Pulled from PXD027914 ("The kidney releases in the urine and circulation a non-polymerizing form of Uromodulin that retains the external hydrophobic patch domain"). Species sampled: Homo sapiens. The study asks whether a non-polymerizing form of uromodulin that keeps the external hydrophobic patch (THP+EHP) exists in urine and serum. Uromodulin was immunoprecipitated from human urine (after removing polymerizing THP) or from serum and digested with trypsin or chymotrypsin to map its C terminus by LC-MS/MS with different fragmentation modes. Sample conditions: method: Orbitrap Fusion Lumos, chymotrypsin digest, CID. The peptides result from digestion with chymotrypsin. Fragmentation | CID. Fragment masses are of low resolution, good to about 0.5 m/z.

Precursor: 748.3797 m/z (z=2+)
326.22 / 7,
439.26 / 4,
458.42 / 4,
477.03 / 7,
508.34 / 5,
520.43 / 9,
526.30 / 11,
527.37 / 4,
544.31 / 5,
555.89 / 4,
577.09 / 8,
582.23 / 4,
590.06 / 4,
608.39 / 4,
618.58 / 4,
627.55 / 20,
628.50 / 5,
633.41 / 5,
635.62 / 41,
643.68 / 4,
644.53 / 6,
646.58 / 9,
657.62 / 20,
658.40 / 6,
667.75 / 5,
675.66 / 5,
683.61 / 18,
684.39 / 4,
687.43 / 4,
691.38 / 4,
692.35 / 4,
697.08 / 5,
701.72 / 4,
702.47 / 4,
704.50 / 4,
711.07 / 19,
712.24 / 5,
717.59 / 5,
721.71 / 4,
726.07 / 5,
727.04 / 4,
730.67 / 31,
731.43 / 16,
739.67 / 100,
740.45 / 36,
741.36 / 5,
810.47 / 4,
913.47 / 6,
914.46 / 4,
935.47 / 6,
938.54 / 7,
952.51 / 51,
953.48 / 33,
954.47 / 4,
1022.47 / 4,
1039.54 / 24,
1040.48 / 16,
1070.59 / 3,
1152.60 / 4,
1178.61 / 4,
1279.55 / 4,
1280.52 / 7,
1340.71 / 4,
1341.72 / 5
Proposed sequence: ELTLSPDGTRVGNH [99%]
Formula: C62H102N20O23
Calculated mass: 1494.7427 Da
Mass error: +1.5 ppm
Share of listed intensity explained: 54%
Cleavages seen: 8 of 13
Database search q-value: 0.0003
Source protein: FRAS1-related extracellular matrix protein 2 (FREM2, Q5SZK8)
Protein's organism: Homo sapiens
Peptide ends: one end was not made by the enzyme
Stretches of unproven order: E1-L2, T3-L4, P6-D7, V11-N13
Identified fragments:
326.22: b3-H2O
439.26: b4-H2O
520.43: y10^2
526.30: b5-H2O
527.37: b5-H2O M+1
544.31: b5
582.23: y5
627.55: y12^2
683.61: y6
739.67: precursor-H2O^2
740.45: y7
741.36: y7 M+1
935.47: y9-NH3
952.51: y9
953.48: y9 M+1
1022.47: y10-NH3
1039.54: y10
1040.48: y10 M+1
1070.59: b10
1340.71: b13